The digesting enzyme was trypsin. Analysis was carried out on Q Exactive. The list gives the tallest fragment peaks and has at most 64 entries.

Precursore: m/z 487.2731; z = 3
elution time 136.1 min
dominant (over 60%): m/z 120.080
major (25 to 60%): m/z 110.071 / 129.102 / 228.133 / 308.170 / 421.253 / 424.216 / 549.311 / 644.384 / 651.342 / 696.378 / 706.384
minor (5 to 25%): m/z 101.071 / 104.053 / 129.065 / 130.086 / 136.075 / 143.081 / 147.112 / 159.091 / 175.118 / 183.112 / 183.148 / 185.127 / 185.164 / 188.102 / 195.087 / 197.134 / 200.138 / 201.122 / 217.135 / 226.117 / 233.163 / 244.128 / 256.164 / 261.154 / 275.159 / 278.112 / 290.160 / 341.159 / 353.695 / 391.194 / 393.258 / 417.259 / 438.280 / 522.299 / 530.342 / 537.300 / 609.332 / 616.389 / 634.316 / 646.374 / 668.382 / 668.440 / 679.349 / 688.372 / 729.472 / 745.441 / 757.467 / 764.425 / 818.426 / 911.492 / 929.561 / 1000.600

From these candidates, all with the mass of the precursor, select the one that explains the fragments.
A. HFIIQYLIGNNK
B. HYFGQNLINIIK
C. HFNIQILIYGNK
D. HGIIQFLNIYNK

Candidate D.

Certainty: 0.99
Fragment matches: 147.112 -> y1 | 261.154 -> y2 | 424.216 -> y3 | 537.300 -> y4 | 651.342 -> y5 | 764.425 -> y6 | 911.492 -> y7 | 195.087 -> b2 | 308.170 -> b3 | 421.253 -> b4 | 549.311 -> b5 | 275.159 -> b5^2+ | 696.378 -> b6 | 129.102 -> y1-H2O | 130.086 -> y1-NH3 | 244.128 -> y2-NH3 | 634.316 -> y5-NH3 | 290.160 -> b3-H2O | 679.349 -> b6-NH3 | 393.258 -> a4 | 668.382 -> a6 | 200.138 -> LN-CO internal | 228.133 -> LN internal | 278.112 -> YN internal | 391.194 -> NIY internal | 101.071 -> immonium Q | 110.071 -> immonium H | 120.080 -> immonium F | 136.075 -> immonium Y